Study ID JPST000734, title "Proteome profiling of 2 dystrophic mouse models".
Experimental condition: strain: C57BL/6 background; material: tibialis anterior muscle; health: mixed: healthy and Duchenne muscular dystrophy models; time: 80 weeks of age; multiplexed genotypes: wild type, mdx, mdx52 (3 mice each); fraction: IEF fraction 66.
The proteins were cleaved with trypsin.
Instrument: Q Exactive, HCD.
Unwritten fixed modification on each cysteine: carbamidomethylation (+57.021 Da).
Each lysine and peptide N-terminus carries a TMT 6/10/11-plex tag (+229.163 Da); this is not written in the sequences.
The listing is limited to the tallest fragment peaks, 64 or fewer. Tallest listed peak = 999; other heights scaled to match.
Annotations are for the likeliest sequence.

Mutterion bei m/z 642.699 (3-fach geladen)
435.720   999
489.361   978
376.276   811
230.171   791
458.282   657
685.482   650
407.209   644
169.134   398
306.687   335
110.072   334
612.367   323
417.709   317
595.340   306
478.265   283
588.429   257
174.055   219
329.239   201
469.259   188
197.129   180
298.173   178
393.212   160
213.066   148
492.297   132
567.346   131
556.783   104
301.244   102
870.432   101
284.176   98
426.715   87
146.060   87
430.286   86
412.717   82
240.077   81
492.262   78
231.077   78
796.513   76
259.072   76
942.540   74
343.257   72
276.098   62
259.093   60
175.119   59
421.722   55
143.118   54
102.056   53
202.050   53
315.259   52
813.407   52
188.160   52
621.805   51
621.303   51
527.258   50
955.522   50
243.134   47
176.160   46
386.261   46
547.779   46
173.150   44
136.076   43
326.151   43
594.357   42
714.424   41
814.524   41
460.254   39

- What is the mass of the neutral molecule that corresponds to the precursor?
  The calculation (m/z − 1.00728) × 3 returns 1925.075 Da.

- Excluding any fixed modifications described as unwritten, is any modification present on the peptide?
  Yes. The peptide carries the following: dioxidation on W4.

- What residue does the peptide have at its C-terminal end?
  Lysine (K).

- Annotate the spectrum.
  E immonium	102.056
H immonium	110.072
internal PV-CO	169.134
internal PV	197.129
cleaved tag	230.171
internal LE	243.134
internal EE	259.093
internal W[Dioxidation]G	276.098
b3++	298.173
a1	301.244
b1	329.239
y1	376.276
b4++	407.209
b5-H2O++	426.715
a2	430.286
b5++	435.720
b2	458.282
y2	489.361
b6++	492.262
b7-H2O++	547.779
b7++	556.783
a3	567.346
y3	588.429
b3	595.340
b8++	621.303
b8++ 13C	621.805
y4	685.482
y5-H2O	796.513
b4	813.407
y5	814.524
b5	870.432

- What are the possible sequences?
  VEHW[Dioxidation]GLEEPVLK
Assignment confidence: probable